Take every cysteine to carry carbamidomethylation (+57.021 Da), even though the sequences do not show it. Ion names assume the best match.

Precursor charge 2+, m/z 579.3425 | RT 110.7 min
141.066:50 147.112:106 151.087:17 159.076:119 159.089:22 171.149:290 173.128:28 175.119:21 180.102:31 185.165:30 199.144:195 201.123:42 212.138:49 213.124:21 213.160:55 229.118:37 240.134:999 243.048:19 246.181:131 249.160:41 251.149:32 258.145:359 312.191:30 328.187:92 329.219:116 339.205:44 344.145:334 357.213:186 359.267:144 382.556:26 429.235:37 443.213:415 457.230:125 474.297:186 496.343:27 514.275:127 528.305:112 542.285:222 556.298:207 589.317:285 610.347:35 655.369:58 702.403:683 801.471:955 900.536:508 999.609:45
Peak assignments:
m/z 147.112: y1
m/z 246.181: y2
m/z 359.267: y3
m/z 474.297: y4
m/z 589.317: y5
m/z 702.403: y6
m/z 801.471: y7
m/z 900.536: y8
m/z 999.609: y9
m/z 159.076: b2
m/z 258.145: b3
m/z 357.213: b4
m/z 141.066: b2-H2O
m/z 240.134: b3-H2O
m/z 339.205: b4-H2O
m/z 329.219: a4
m/z 171.149: internal VV-CO
m/z 173.128: internal TV-CO
m/z 185.165: internal VI-CO
m/z 199.144: internal VV
m/z 201.123: internal TV
m/z 213.160: internal VI
m/z 229.118: internal ID
m/z 328.187: internal VID
m/z 344.145: internal IDD
m/z 443.213: internal VIDD
m/z 457.230: internal IDDL
Peptide call: GTVVVIDDLVK (99%)
Modified residues: none | Mass error: +0.1 ppm | Matched intensity: 85% | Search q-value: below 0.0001 | Protein's organism: Bdellovibrio bacteriovorus | Order not shown by the fragments: G1-T2

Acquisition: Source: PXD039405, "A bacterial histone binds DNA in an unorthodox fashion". The sample: organism: Bdellovibrio bacteriovorus; material: cells; extract: whole cell extract; method: Q Exactive, HCD, 120 min gradient. The proteins were cleaved with trypsin. Frag. method: HCD.